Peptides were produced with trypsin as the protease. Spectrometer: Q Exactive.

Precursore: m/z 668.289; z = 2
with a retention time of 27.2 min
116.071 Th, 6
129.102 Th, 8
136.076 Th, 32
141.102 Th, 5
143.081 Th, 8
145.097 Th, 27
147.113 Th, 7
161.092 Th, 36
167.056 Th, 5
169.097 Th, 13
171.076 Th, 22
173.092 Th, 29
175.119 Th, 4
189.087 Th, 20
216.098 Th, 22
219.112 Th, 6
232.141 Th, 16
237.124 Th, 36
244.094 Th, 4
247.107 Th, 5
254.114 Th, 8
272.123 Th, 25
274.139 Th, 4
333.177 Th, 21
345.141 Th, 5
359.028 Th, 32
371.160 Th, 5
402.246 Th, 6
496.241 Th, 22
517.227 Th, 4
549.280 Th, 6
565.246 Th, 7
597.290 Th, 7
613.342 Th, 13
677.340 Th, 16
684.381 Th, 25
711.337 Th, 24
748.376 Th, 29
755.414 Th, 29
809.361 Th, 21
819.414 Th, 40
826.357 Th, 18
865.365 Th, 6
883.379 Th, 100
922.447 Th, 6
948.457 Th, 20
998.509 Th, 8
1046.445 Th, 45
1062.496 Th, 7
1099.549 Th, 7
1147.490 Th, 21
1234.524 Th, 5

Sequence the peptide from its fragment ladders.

The precursor ion at m/z 668.289 carries charge 2+, so its neutral mass is 1334.563 Da.

y-ion ladder, read starting at the C-terminus, from H2O plus a proton (19.018):
y1 147.113: +128.095 = K
y ion 333.177: +186.064 = a gap, perhaps W, or A + D, or E + G
y ion 496.241: +163.064 = Y
y ion 597.290: +101.049 = T
y ion 711.337: +114.047 = N
y ion 826.357: +115.020 = D
y ion 883.379: +57.022 = G
y ion 1046.445: +163.066 = Y
y ion 1147.490: +101.045 = T
y ion 1234.524: +87.034 = S
MH+ exceeds the last y ion by 101.05, corresponding to T

These singly charged ions give only part of the sequence: TSTYGDNTY[186.064 Da]K.

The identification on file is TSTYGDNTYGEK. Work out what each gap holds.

GE accounts for the 186.064 gap (calc. 186.064).
Whole peptide: calculated 1334.563 Da, measured 1334.563.

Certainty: 0.99
Ion assignments:
129.102	y1-H2O
136.076	imm(Y)
147.113	y1
161.092	a2
171.076	b2-H2O
189.087	b2
216.098	int NT
272.123	b3-H2O
333.177	y3
496.241	y4
565.246	y10-H2O 2+
597.290	y5
711.337	y6
826.357	y7
865.365	y8-H2O
883.379	y8
1046.445	y9
1147.490	y10
1234.524	y11